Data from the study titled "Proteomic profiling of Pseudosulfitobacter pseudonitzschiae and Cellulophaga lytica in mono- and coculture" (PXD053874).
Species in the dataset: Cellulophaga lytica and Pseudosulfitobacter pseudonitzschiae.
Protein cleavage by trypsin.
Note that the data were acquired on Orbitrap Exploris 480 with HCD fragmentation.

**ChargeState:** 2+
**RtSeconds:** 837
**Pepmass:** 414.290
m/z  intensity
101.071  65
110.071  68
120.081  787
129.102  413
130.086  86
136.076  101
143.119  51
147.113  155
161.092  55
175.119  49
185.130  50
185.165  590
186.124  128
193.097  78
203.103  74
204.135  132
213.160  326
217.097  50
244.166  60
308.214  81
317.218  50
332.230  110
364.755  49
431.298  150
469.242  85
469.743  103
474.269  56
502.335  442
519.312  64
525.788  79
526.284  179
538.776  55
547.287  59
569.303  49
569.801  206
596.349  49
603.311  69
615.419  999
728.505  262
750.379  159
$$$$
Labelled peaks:
* 147.11 = y1 +K
* 332.23 = y3 +GK
* 431.30 = y4 +V
* 502.34 = y5 +A
* 615.42 = y6 +I
* 308.21 = y6^2
* 728.51 = y7 +L
* 364.76 = y7^2
* 213.16 = b2 +VL
* 129.10 = y1-H2O
* 130.09 = y1-NH3
* 185.17 = a2
* 185.13 = internal-IA
* 186.12 = internal-GK
What it could be:
1) VLIAVGKK - 95%
Modifications: none
Formula: C39H74N10O9
Calculated monoisotopic mass: 826.5640 Da
Source protein: HtrA2 peptidase (Celly_0008, F0REQ1)
Organism: Cellulophaga lytica
Observed mass: 826.565 Da
Order not fixed by the main ion series: G6-K7